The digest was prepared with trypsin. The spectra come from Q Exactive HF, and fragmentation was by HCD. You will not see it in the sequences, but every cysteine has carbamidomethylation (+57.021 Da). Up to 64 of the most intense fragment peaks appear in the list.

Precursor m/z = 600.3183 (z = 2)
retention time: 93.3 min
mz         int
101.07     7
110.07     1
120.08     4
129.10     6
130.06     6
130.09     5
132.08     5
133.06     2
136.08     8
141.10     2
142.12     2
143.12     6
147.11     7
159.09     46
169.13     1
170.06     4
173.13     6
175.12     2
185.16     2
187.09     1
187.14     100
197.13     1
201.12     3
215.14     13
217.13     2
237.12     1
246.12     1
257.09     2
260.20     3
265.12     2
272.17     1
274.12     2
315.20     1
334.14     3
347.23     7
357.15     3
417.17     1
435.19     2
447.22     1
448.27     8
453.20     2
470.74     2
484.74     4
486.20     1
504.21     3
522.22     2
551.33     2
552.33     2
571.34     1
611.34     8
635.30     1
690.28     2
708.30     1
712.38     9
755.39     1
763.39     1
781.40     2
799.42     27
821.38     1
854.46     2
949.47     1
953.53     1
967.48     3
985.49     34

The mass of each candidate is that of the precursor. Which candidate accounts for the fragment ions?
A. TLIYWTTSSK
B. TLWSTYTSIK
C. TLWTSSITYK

Chosen: B (TLWSTYTSIK). In terms of matched b and y ions, the counts are 3 for A, 9 for B and 5 for C.

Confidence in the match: 99%
Labelled peaks: 187.14: a2; 159.09: W immonium; 985.49: y8; 799.42: y7; 215.14: b2; 712.38: y6; 448.27: y4; 136.08: Y immonium; 611.34: y5; 347.23: y3; 147.11: y1; 173.13: internal SI-CO; 129.10: y1-H2O; 130.09: y1-NH3; 484.74: y8-NH3++; 967.48: y8-H2O; 201.12: internal SI; 260.20: y2; 781.40: y7-H2O; 265.12: internal TY; 274.12: internal WS; 453.20: internal STYT; 197.13: b2-H2O; 237.12: internal TY-CO; 246.12: internal WS-CO